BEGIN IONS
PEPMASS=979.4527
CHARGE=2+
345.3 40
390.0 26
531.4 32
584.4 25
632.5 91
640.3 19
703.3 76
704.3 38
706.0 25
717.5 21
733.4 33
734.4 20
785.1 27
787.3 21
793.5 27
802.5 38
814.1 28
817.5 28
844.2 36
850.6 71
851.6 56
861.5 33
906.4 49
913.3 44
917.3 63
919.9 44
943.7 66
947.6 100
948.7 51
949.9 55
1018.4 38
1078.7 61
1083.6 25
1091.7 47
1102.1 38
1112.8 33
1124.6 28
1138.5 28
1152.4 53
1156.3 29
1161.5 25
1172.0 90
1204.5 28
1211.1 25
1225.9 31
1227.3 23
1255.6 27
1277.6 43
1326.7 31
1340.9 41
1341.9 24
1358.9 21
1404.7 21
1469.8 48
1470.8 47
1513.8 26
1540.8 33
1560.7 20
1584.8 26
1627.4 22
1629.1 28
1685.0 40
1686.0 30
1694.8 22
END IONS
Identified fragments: 345.3 -> y3+ | 531.4 -> y5+ | 632.5 -> y6+ | 703.3 -> y7+ | 704.3 -> y7+ 13C | 733.4 -> b7+ | 734.4 -> b7+ 13C | 850.6 -> y8+ | 1078.7 -> y10+ | 1225.9 -> y11+ | 1255.6 -> b11+ | 1326.7 -> b12+ | 1340.9 -> y12+ | 1341.9 -> y12+ 13C | 1469.8 -> y13+ | 1470.8 -> y13+ 13C | 1540.8 -> y14+ | 1685.0 -> y16+ | 1686.0 -> y16+ 13C
Call: C[Propionamide]VGSAEDM[Oxidation]IDFATSVLGR, probability 70%
Neutral mass: 1956.891 Da

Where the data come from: Sampled organism(s): Populus tremula x Populus alba. Sample conditions: strain: INRA 717-1B4; material: leaf; extract: chitin bead affinity pull-down, SDS-PAGE gel slice in-gel tryptic digest. The sample was digested using trypsin. Acquisition instrument: LTQ Orbitrap Velos. Fragment m/z values are accurate only to about 0.5.